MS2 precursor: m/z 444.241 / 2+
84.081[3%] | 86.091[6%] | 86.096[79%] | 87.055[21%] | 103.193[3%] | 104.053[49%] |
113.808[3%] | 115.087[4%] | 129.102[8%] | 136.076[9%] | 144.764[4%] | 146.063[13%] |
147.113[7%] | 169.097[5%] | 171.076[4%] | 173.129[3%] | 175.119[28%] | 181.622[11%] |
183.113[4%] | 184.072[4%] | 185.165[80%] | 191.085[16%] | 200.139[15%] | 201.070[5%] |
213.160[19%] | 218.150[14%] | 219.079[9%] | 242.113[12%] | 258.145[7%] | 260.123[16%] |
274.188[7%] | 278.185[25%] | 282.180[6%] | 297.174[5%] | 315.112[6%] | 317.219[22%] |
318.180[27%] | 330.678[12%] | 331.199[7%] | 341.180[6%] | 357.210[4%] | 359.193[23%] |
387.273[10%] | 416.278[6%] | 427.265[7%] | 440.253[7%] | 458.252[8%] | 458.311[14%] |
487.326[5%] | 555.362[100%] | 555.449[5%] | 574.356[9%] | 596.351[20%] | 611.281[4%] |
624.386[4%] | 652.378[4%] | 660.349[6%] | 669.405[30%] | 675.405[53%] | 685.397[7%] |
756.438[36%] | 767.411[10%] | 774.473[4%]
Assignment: MSNPALVR (0.99)
Modified residues: none | Monoisotopic mass: 886.4695 Da | Intensity explained: 57% | Neutral mass: 886.467 Da | Order not shown by the fragments: none
Peak annotations:
y1: 175.12
y2: 274.19
y3: 387.27
y4: 458.31
y5: 555.36
y5^2+: 278.19
y6: 669.41
y7: 756.44
b2: 219.08
y6-17: 652.38
b2-18: 201.07
b3-18: 315.11
a2: 191.09
internal PA: 169.10
internal LV-28: 185.17
internal LV: 213.16
internal PAL: 282.18
immonium L/I: 86.10
immonium N: 87.06
immonium M: 104.05

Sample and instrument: Species: Arabidopsis thaliana. Sample conditions: genotype: DCS3 overexpression (HA tag); treatment: immunoprecipitation bait DCS3 (HA tag). Proteins were cut into peptides with trypsin. Instrument = Orbitrap Fusion; fragmentation = HCD.